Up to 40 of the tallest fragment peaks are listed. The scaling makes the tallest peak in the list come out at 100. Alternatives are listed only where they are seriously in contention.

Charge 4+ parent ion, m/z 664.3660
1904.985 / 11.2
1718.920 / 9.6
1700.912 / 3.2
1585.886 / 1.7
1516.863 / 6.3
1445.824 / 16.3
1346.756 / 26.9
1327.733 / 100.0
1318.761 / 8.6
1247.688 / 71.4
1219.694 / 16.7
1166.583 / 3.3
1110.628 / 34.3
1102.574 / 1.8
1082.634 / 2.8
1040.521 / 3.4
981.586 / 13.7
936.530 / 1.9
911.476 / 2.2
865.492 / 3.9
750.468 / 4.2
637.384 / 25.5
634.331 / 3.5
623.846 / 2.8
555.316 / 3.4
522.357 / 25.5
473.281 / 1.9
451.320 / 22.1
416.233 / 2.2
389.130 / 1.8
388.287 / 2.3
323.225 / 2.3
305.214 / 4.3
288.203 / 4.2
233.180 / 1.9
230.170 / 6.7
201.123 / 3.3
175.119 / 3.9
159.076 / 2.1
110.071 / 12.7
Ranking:
1) [+304.2071]-K[+304.2071]EDEHVVASDADLDAK[+304.2071]	0.99
PTMs: a TMTpro tag on the N-terminus, a TMTpro tag on K1 and a TMTpro tag on K16
Molecular formula: C96[13C]21H191N23[15N]6O39
Calculated mass: 2653.4381 Da
Cleavages seen: 12 of 15
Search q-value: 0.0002
Protein match: Islet cell autoantigen 1 (Ica1, P97411)
Location: 43-58
Organism: Mus musculus
Order not shown by the fragments: K1-D3, S9-D10
Interpreted peaks: 1327.733 (parent^2+) | 1247.688 (b5) | 1110.628 (b4) | 1346.756 (b6) | 637.384 (y3) | 522.357 (y2) | 451.320 (y1) | 1219.694 (a5) | 1445.824 (b7) | 981.586 (b3) | 110.071 (imm H) | 1904.985 (b12) | 1718.920 (b10) | 1318.761 (a6) | 1516.863 (b8) | 305.214 (intact tag) | 750.468 (y4) | 865.492 (y5) | 1700.912 (b10-H2O) | 1082.634 (a4) | 159.076 (internal AS) | 936.530 (y6) | 389.130 (internal SDAD) | 1102.574 (b15^2+) | 1585.886 (b9-H2O)

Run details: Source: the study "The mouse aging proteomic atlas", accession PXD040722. Sample from Mus musculus. Sample details: strain: C57BL/6J; genotype: wild type; mixed in run: ages 6, 15, 24 and 30 months. Proteins were cut into peptides with trypsin. Source instrument: Orbitrap Fusion Lumos.